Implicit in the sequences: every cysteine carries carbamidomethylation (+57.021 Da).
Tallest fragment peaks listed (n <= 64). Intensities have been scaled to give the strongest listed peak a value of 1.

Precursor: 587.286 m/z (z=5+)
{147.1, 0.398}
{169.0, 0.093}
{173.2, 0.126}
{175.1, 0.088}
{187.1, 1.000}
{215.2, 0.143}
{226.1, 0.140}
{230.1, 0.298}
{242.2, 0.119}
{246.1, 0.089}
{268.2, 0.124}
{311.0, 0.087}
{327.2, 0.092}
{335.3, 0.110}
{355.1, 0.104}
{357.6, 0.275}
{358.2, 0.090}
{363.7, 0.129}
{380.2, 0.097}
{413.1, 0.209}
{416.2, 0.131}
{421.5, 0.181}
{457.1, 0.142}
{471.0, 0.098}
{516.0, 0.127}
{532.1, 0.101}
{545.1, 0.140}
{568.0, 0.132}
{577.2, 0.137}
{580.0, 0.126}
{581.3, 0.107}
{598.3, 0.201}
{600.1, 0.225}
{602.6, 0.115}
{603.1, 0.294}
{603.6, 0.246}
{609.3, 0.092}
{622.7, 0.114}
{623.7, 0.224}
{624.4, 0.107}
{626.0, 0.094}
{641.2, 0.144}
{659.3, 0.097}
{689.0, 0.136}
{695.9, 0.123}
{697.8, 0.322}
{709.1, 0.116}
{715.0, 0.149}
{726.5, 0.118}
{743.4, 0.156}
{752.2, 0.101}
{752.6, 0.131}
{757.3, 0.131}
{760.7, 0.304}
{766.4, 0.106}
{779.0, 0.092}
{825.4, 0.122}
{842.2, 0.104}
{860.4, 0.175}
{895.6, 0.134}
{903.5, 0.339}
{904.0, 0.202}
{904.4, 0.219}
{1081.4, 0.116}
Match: YM[Oxidation]CENQATISSKLQTCCDKPLLKK - near certain
Formula: C122H206N34O41S4
Share of listed intensity explained: 20%
Bond coverage: 9 of 23
Source protein: Albumin (Alb, P07724)
Peaks accounted for:
{147.1, 0.398} y1
{169.0, 0.093} unknown
{173.2, 0.126} unknown
{175.1, 0.088} unknown
{187.1, 1.000} unknown
{215.2, 0.143} unknown
{226.1, 0.140} unknown
{230.1, 0.298} unknown
{242.2, 0.119} unknown
{246.1, 0.089} unknown
{268.2, 0.124} unknown
{311.0, 0.087} b2
{327.2, 0.092} unknown
{335.3, 0.110} unknown
{355.1, 0.104} unknown
{357.6, 0.275} unknown
{358.2, 0.090} unknown
{363.7, 0.129} unknown
{380.2, 0.097} unknown
{413.1, 0.209} unknown
{416.2, 0.131} unknown
{421.5, 0.181} unknown
{457.1, 0.142} unknown
{471.0, 0.098} b3
{516.0, 0.127} unknown
{532.1, 0.101} unknown
{545.1, 0.140} unknown
{568.0, 0.132} unknown
{577.2, 0.137} unknown
{580.0, 0.126} unknown
{581.3, 0.107} y5-NH3 or y9++
{598.3, 0.201} y5
{600.1, 0.225} b4
{602.6, 0.115} unknown
{603.1, 0.294} unknown
{603.6, 0.246} unknown
{609.3, 0.092} unknown
{622.7, 0.114} unknown
{623.7, 0.224} unknown
{624.4, 0.107} unknown
{626.0, 0.094} unknown
{641.2, 0.144} unknown
{659.3, 0.097} unknown
{689.0, 0.136} unknown
{695.9, 0.123} unknown
{697.8, 0.322} y18+++
{709.1, 0.116} unknown
{715.0, 0.149} unknown
{726.5, 0.118} y6
{743.4, 0.156} unknown
{752.2, 0.101} unknown
{752.6, 0.131} y12++
{757.3, 0.131} unknown
{760.7, 0.304} unknown
{766.4, 0.106} unknown
{779.0, 0.092} unknown
{825.4, 0.122} unknown
{842.2, 0.104} b6
{860.4, 0.175} unknown
{895.6, 0.134} unknown
{903.5, 0.339} y15++
{904.0, 0.202} unknown
{904.4, 0.219} unknown
{1081.4, 0.116} unknown

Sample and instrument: Organism of origin: Mus musculus. The digestion used trypsin. Fragment tolerance: 0.5 m/z.